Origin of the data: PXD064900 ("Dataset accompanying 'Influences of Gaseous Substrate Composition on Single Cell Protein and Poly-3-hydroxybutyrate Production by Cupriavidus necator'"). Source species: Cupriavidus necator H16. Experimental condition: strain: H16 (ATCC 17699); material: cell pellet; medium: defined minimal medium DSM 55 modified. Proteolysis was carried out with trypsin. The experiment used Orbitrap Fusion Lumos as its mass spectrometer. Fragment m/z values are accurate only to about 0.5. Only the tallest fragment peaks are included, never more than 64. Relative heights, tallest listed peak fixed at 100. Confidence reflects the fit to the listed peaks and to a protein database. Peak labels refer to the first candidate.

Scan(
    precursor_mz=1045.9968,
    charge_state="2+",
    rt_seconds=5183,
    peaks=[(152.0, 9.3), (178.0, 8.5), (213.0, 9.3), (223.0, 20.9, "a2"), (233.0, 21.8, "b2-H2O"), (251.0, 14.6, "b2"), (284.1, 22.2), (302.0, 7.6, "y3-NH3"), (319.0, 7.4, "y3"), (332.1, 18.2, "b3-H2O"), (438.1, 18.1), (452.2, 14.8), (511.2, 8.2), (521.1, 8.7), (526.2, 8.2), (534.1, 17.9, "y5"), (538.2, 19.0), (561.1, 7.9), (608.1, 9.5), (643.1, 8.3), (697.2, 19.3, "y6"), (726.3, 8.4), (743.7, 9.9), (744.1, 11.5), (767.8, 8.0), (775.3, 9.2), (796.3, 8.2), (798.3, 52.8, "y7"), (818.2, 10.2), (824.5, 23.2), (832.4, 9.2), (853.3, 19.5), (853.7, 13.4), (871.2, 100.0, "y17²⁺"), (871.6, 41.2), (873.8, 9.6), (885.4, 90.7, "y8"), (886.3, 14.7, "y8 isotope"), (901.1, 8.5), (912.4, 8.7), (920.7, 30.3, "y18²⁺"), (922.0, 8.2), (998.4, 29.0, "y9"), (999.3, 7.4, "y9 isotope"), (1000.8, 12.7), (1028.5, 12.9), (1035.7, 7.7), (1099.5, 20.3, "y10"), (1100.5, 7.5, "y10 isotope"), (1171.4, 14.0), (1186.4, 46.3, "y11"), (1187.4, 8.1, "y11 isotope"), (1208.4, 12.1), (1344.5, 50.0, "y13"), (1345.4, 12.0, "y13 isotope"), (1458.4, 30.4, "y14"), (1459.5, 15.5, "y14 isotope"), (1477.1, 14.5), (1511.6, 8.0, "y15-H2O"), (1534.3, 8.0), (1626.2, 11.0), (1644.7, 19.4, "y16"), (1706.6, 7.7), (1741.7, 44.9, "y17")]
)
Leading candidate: YSVPDANGTSTLSTYSQATK
Match confidence: high, 99%
Mods: none
Formula: C89H139N23O35
Matched intensity: 61%
From protein: Outer membrane protein assembly factor BamC (bamC, Q0KCC5)